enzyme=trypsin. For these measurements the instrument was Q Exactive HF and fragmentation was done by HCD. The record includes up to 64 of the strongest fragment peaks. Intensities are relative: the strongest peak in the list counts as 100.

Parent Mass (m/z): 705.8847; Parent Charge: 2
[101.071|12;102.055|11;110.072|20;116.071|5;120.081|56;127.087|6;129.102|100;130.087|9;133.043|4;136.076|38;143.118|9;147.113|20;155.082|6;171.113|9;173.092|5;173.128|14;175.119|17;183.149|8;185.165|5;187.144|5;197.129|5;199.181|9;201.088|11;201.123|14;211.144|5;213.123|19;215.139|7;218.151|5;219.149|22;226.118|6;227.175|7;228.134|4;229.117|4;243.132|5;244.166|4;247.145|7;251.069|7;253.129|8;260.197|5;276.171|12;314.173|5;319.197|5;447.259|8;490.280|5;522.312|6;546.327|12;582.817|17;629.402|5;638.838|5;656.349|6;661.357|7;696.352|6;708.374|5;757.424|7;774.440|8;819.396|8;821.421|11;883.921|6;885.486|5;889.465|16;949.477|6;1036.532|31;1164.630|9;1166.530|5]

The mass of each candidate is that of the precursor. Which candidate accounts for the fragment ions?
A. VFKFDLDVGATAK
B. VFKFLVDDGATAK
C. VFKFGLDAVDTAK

A, that is, VFKFDLDVGATAK. Matching b and y ions: 14 for A, 11 for B and 10 for C.

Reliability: 99%
Peaks accounted for:
147.113: y1
218.151: y2
319.197: y3
447.259: y5
546.327: y6
661.357: y7
774.440: y8
889.465: y9
1036.532: y10
1164.630: y11
582.817: y11(2+)
656.349: y12(2+)
247.145: b2
522.312: b4
129.102: y1-H2O
130.087: y1-NH3
201.123: y2-NH3
757.424: y8-NH3
219.149: a2
228.134: internal VGA
120.081: imm F